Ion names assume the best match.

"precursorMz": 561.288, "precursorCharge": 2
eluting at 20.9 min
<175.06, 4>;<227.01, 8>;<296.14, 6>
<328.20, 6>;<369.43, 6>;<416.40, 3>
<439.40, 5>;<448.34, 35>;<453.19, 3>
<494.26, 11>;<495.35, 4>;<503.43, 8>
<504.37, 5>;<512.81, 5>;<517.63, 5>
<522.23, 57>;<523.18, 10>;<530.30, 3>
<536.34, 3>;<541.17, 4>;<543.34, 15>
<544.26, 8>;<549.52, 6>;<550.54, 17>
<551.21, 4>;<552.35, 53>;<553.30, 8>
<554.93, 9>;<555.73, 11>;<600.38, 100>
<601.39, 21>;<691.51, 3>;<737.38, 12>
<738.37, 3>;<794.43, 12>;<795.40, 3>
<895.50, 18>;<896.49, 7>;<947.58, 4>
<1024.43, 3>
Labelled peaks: 175.06 is y1; 227.01 is b2; 328.20 is b3; 369.43 is y6 2+; 416.40 is y3; 448.34 is y8 2+; 494.26 is a5; 503.43 is y4; 512.81 is y9 2+; 522.23 is b5; 523.18 is b5 M+1; 552.35 is p-H2O 2+; 600.38 is y5; 601.39 is y5 M+1; 737.38 is y6; 738.37 is y6 M+1; 794.43 is y7; 795.40 is y7 M+1; 895.50 is y8; 896.49 is y8 M+1; 947.58 is b9; 1024.43 is y9
Top candidate: PETGHPSLQR
Estimated probability: 0.99
Formula: C47H76N16O16
Explained intensity: 77%
Organism: Mus musculus
Measured neutral mass: 1120.561 Da
Specificity: one end was not made by the enzyme
Order not shown by the fragments: L8-Q9

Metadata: The biological material was derived from Mus musculus. Experimental condition: material: purified recombinant protein (ISM1-His); genotype: recombinant His-tagged Ism1; method: LC-MS, 6220 time-of-flight. The protease here was trypsin. These are CID spectra. Low-resolution MS/MS; allow 0.5 m/z on fragment masses.